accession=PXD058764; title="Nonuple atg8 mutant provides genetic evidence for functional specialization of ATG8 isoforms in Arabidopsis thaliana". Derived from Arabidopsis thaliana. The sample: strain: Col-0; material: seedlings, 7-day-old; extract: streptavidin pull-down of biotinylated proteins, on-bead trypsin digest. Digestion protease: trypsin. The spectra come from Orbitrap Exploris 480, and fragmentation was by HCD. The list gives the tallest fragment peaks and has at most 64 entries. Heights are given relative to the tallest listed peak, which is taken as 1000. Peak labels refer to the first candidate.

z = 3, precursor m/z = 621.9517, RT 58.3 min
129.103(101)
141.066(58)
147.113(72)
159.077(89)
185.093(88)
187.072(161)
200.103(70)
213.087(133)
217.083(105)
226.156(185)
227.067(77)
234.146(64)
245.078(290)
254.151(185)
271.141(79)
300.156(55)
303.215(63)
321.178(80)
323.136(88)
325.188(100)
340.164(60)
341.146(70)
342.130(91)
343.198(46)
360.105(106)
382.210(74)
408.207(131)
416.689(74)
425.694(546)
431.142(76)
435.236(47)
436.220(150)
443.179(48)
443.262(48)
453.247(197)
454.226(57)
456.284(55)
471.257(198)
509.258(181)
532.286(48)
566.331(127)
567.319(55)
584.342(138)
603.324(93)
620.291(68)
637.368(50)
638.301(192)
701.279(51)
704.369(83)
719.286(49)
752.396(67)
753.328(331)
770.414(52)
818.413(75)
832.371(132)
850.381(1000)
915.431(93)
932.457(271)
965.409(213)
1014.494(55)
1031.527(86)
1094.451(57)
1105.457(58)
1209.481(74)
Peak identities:
m/z 147.113: y1
m/z 234.146: y2
m/z 321.178: y3
m/z 408.207: y4
m/z 509.258: y5
m/z 638.301: y6
m/z 753.328: y7
m/z 850.381: y8
m/z 425.694: y8++
m/z 965.409: y9
m/z 1094.451: y10
m/z 1209.481: y11
m/z 200.103: b2
m/z 271.141: b3
m/z 471.257: b5
m/z 584.342: b6
m/z 129.103: y1-H2O
m/z 620.291: y6-H2O
m/z 832.371: y8-H2O
m/z 416.689: y8-H2O++
m/z 340.164: b4-H2O
m/z 341.146: b4-NH3
m/z 453.247: b5-H2O
m/z 454.226: b5-NH3
m/z 566.331: b6-H2O
m/z 567.319: b6-NH3
m/z 637.368: b7-H2O
m/z 752.396: b8-H2O
m/z 443.262: a5
m/z 141.066: int. AS-H2O
m/z 159.077: int. AS
m/z 185.093: int. DP-CO
m/z 187.072: int. AD
m/z 213.087: int. DP
m/z 217.083: int. DE-CO
m/z 227.067: int. DE-H2O
m/z 245.078: int. DE
m/z 300.156: int. LAD
m/z 342.130: int. EDP
m/z 343.198: int. AASL
m/z 360.105: int. DED
m/z 431.142: int. ADED
m/z 443.179: int. PDET
Peptide call: QAASLLADEDPDETSSSK
Probability: 99%
PTMs: none; Monoisotopic mass: 1862.8381 Da; Explained intensity: 75%; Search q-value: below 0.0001